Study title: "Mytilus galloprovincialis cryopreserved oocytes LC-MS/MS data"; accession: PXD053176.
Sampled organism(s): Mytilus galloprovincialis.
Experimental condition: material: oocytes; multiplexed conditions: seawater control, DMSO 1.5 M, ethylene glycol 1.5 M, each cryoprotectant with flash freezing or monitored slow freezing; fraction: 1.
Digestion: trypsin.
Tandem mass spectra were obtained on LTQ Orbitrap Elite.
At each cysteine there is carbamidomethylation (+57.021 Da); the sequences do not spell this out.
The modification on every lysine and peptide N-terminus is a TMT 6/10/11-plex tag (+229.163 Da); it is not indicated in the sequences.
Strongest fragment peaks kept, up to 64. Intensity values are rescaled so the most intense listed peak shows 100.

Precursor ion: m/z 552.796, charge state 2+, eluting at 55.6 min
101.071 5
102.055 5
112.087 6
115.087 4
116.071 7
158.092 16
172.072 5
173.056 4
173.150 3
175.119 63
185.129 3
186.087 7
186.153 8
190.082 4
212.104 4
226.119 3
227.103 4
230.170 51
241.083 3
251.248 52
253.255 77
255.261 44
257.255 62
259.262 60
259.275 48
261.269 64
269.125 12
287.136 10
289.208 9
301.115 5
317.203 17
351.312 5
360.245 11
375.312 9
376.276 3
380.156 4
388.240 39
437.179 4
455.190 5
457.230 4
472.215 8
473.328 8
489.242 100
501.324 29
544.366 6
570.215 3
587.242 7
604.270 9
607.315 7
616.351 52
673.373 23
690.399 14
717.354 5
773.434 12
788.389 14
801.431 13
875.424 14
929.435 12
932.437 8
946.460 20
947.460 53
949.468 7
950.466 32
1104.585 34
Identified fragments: 175.119 is y1 +R | 489.242 is y4 +GQE | 604.270 is y5 +D | 717.354 is y6 +L | 788.389 is y7 +A | 317.203 is b1 +S | 388.240 is b2 +A | 501.324 is b3 +L | 616.351 is b4 +D | 673.373 is b5 +G | 801.431 is b6 +Q | 158.092 is y1-NH3 | 287.136 is y2-NH3 | 472.215 is y4-NH3 | 587.242 is y5-NH3 | 289.208 is a1 | 360.245 is a2 | 473.328 is a3 | 773.434 is a6 | 1104.585 is prec | 301.115 is int(DGQ) | 101.071 is Imm-Q | 102.055 is Imm-E | 112.087 is Imm-R-NH3 | 230.170 is tag ion
Peptide: SALDGQER (confident)
Formula: C42[13C]4H78N13[15N]O17
Matched intensity: 44%
Cleavages seen: 7 of 7
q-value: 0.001
Taxon: Mytilus galloprovincialis
Neutral mass: 1103.577 Da